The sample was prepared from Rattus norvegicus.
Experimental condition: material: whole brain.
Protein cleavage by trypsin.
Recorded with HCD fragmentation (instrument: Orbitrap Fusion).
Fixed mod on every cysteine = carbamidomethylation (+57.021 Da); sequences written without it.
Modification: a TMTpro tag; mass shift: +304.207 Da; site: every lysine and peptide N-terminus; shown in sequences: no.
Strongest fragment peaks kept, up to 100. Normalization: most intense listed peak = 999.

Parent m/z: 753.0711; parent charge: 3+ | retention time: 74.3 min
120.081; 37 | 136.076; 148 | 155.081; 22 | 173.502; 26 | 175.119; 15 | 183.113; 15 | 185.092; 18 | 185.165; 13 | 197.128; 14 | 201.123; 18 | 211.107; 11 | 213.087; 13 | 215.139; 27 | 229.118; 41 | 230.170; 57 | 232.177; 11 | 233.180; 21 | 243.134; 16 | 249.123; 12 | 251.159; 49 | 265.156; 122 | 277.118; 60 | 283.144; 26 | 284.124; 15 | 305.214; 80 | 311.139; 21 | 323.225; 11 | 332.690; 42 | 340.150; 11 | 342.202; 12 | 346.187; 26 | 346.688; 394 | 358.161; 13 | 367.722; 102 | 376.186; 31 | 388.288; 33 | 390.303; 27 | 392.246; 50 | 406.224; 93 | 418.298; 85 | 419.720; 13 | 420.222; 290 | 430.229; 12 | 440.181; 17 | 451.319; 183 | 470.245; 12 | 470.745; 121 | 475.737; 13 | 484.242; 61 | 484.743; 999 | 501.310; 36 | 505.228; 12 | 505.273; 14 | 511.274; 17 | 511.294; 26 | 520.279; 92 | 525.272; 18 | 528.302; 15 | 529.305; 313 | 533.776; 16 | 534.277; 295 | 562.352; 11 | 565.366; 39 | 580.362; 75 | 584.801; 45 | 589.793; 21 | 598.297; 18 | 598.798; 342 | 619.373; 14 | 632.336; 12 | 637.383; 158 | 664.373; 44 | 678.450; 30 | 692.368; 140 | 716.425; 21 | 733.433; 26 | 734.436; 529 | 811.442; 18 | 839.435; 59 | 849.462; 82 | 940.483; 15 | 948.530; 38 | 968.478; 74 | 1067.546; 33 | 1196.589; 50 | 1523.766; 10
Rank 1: SHYFEVEIVDPGEK
Match confidence: 0.99
Other contenders: none
Modified residues: only the fixed ones; Theoretical neutral mass: 2256.1923 Da; Precursor error: -0.4 ppm; Intensity explained: 83%; Bond coverage: 13 of 13; Observed mass: 2256.191 Da
Interpreted peaks: 120.081 = imm F; 136.076 = imm Y; 155.081 = int. PG; 185.092 = int. DP-CO; 201.123 = int. EV-CO; 211.107 = int. EV-H2O; 213.087 = int. DP; 215.139 = int. EI-CO; 229.118 = int. EV; 243.134 = int. EI; 249.123 = int. FE-CO; 265.156 = b2++; 277.118 = int. FE; 283.144 = int. YF-CO; 284.124 = int. PGE; 305.214 = intact tag; 311.139 = int. YF; 340.150 = int. EVE-H2O; 342.202 = int. VEI; 346.688 = b3++; 358.161 = int. EVE; 367.722 = y4++; 376.186 = int. FEV; 392.246 = b1; 420.222 = b4++; 440.181 = int. YFE; 451.319 = y1; 475.737 = b5-H2O++; 484.743 = b5++; 501.310 = a2; 505.228 = int. FEVE; 511.294 = b2-H2O; 525.272 = b6-H2O++; 529.305 = b2; 534.277 = b6++; 562.352 = y2-H2O; 580.362 = y2; 589.793 = b7-H2O++; 598.798 = b7++; 619.373 = y3-H2O; 637.383 = y3; 664.373 = a3; 692.368 = b3; 716.425 = y4-H2O; 734.436 = y4; 811.442 = a4; 839.435 = b4; 849.462 = y5; 940.483 = a5; 948.530 = y6; 968.478 = b5; 1067.546 = b6; 1196.589 = b7; 1523.766 = b10